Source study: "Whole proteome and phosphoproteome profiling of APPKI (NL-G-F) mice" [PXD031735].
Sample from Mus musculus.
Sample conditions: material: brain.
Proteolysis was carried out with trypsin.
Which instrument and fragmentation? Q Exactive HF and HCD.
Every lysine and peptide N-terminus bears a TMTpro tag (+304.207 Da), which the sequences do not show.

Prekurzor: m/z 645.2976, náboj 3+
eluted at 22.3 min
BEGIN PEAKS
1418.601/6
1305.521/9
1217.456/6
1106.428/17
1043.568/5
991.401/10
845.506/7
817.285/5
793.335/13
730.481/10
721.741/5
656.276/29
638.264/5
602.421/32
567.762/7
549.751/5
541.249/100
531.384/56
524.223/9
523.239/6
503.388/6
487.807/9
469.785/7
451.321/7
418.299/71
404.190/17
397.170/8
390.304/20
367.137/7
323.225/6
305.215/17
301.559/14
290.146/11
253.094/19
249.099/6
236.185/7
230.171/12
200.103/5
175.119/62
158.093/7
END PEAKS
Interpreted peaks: 175.119 y1 +R; 290.146 y2 +D; 404.190 y3 +N; 541.249 y4 +H; 656.276 y5 +D; 793.335 y6 +H; 397.170 y6(2+); 418.299 b1 +L; 531.384 b2 +L; 602.421 b3 +A; 730.481 b4 +Q; 845.506 b5 +D; 158.093 y1-NH3; 523.239 y4-H2O; 524.223 y4-NH3; 638.264 y5-H2O; 991.401 y8-H3PO4; 1106.428 y9-H3PO4; 1305.521 y11-H3PO4; 1418.601 y12-H3PO4; 1043.568 b7-H3PO4; 390.304 a1; 503.388 a2; 200.103 AQ internal; 253.094 HD internal; 367.137 DHN internal; 305.215 whole tag
Candidate sequences:
* LLAQDS[Phospho]EHDHNDR [confident, 99%]
Mods: phosphorylation on S6; Elemental formula: C70[13C]7H122N23[15N]2O31P; Intensity explained: 86%; Bonds covered: 11 of 12; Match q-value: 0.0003; Protein match: Voltage-dependent L-type calcium channel subunit beta-3 (Cacnb3, P54285); Position in protein: 459-471; Organism: Mus musculus; Precursor neutral mass: 1932.871 Da; Stretches of unproven order: S6-E7